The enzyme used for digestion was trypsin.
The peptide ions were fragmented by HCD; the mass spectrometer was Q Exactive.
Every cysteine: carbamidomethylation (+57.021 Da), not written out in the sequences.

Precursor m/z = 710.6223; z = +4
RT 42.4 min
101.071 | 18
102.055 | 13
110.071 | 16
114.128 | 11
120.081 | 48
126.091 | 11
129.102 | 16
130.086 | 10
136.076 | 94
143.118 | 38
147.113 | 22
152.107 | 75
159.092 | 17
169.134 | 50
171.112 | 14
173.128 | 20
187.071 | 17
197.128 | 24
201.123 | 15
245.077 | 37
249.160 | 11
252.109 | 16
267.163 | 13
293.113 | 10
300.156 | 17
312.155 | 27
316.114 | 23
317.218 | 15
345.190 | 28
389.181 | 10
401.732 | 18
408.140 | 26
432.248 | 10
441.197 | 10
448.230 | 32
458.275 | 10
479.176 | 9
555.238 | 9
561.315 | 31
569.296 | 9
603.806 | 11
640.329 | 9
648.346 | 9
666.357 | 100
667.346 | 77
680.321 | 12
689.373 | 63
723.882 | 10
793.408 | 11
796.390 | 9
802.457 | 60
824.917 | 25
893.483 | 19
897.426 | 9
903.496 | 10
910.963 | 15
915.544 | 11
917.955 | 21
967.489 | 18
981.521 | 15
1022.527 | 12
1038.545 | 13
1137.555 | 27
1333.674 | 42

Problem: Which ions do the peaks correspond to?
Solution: y(6) (666.357) | Imm-Y (136.076) | y(13)^2 (667.346) | b(5) (689.373) | b(6) (802.457) | PV-CO internal (169.134) | y(13) (1333.674) | GI-CO internal (143.118) | DE internal (245.077) | b(3) (448.230) | b(4) (561.315) | b(5)^2 (345.190) | y(11) (1137.555) | PVD internal (312.155) | DEY internal (408.140) | PV internal (197.128) | ADE internal (316.114) | y(1) (147.113) | y(9) (893.483) | Imm-Q (101.071) | b(6)^2 (401.732) | AD internal (187.071) | LAD internal (300.156) | b(2) (252.109) | y(1)-H2O (129.102) | Imm-H (110.071) | y(3) (317.218) | GI internal (171.112) | Imm-E (102.055) | y(10) (1022.527) | b(7) (915.544) | y(14)^2 (723.882) | EY internal (293.113) | b(7)^2 (458.275) | PVDE internal (441.197) | y(1)-NH3 (130.086) | y(4) (432.248) | y(6)-H2O (648.346) | ADEY internal (479.176) | PVDEGG internal (555.238)

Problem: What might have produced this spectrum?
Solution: NHK[Crotonyl]LQILADEYLPVDEGGIPHDGLK [99%]

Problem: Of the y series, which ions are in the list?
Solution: y1, y3, y4, y6, y9, y10, y11, y13 and y14.